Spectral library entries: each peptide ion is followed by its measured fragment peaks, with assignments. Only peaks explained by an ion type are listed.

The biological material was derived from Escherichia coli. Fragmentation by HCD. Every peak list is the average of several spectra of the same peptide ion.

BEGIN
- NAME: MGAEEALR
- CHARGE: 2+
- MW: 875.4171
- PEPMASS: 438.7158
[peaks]
{101.071, 3} (internal GA-CO); {102.055, 3} (E immonium); {104.053, 68} (M immonium); {112.087, 4} (R-NH3 immonium); {129.066, 4} (internal GA)
{157.109, 2} (y1-H2O); {158.092, 5} (y1-NH3); {161.074, 8} (a2); {175.119, 24} (y1); {189.069, 28} (b2)
{258.109, 2} (internal GAE); {260.106, 9} (b3); {271.176, 3} (y2-NH3); {288.202, 4} (y2); {342.214, 2} (y3-NH3)
{359.240, 12} (y3); {387.154, 2} (internal GAEE); {430.198, 3} (precursor-NH3++); {470.273, 2} (y4-H2O); {488.282, 22} (y4)
{599.311, 4} (y5-H2O); {617.323, 22} (y5); {688.361, 26} (y6); {727.373, 3} (y7-H2O); {728.365, 3} (y7-H2O 13C)
{745.383, 100} (y7)
END
How sure: near certain

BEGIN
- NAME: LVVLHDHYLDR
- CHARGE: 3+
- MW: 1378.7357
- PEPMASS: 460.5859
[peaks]
{110.072, 45} (H immonium); {112.087, 7} (R-NH3 immonium); {136.076, 100} (Y immonium); {175.119, 34} (y1); {185.165, 90} (a2)
{213.160, 25} (b2); {350.219, 8} (internal VLH); {403.230, 8} (y3); {478.221, 32} (y7++); {534.764, 14} (y8++)
{566.290, 10} (y4); {584.299, 15} (y9++); {703.352, 28} (y5); {818.377, 28} (y6); {955.436, 13} (y7)
END
How sure: near certain